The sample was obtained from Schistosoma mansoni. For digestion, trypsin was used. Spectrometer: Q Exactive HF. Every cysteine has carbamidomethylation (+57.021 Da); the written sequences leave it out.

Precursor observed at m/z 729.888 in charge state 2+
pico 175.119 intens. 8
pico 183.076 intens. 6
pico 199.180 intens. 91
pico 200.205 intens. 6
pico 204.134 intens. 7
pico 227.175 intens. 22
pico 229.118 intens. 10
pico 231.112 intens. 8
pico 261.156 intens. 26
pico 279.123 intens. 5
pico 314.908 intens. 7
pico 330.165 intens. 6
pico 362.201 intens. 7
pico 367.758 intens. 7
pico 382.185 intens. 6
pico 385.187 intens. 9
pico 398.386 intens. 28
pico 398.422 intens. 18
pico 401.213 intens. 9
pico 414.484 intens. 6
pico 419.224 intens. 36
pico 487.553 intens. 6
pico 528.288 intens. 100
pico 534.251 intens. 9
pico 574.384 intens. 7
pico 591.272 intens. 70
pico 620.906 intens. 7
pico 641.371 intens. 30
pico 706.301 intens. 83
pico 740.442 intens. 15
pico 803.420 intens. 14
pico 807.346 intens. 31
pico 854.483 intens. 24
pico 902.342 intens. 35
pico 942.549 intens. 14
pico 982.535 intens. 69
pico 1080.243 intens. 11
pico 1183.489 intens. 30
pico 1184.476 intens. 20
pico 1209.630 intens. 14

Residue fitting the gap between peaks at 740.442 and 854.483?
Gap 114.041: asparagine (N), residue mass 114.043.

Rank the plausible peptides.
IN[+0.9840]TFGANVIPQQR
Est. probability: 99%

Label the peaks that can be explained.
175.12 = y1 | 229.12 = b2 | 330.17 = b3 | 528.29 = y4 | 534.25 = b5 | 641.37 = y5 | 740.44 = y6 | 854.48 = y7 | 982.54 = y9

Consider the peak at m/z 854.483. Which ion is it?
The ion y7 gives the peak at m/z 854.483; it corresponds to the last 7 residues (NVIPQQR), charge 1+.

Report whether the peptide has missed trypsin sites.
There are none.